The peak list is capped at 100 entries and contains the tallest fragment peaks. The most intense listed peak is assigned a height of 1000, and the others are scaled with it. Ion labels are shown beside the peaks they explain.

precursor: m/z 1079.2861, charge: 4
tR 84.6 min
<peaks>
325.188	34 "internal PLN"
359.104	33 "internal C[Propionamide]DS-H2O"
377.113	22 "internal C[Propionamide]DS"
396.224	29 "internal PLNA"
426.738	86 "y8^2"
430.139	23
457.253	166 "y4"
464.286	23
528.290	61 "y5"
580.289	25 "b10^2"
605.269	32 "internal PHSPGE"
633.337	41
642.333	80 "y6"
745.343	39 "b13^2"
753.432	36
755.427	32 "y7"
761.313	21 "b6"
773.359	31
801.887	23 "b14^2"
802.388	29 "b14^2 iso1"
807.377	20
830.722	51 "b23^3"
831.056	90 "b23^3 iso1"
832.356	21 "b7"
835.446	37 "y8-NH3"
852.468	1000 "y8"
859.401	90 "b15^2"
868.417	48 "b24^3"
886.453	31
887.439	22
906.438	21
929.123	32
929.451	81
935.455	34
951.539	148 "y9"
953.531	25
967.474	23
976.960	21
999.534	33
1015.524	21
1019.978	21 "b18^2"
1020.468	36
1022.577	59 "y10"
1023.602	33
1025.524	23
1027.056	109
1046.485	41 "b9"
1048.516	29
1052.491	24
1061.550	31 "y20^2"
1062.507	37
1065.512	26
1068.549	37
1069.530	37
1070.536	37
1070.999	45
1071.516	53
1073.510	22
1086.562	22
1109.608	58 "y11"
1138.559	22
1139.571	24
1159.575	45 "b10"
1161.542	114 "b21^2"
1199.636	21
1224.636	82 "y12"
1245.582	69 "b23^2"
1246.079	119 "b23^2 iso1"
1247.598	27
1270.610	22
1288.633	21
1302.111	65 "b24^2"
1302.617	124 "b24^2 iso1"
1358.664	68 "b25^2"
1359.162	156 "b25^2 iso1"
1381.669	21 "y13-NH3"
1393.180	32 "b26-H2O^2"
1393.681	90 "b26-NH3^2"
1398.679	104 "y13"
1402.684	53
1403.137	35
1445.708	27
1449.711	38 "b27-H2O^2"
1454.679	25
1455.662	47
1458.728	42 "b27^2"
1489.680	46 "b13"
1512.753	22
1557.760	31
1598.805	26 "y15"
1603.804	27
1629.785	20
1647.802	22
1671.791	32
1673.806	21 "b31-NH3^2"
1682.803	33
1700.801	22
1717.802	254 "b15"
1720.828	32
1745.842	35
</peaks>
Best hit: HWNEGHATILSQDLDPHSPGEPALLSLC[Propionamide]DSAVPLNAPANR, near certain, 99%
Mods: propionamide on C28 | Error: +5.3 ppm | Share of listed intensity explained: 70% | Cleavages seen: 23 of 39 | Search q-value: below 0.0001 | Precursor neutral mass: 4313.115 Da | Stretches of unproven order: H1-H6, T8-I9, S11-D13, P16-S18, P19-G20, P22-A23, S26-L27, P37-R40

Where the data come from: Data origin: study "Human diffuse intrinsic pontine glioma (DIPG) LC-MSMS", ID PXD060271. Derived from Homo sapiens. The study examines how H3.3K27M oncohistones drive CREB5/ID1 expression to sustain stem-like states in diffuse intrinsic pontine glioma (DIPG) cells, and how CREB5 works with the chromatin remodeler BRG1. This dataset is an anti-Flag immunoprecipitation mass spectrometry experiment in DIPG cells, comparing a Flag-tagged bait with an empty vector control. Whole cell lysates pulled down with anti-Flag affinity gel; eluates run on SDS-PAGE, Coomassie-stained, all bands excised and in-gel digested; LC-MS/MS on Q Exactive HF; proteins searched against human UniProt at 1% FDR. Cleaved with trypsin. The fragmentation method was HCD, and the measurements were made on Q Exactive HF.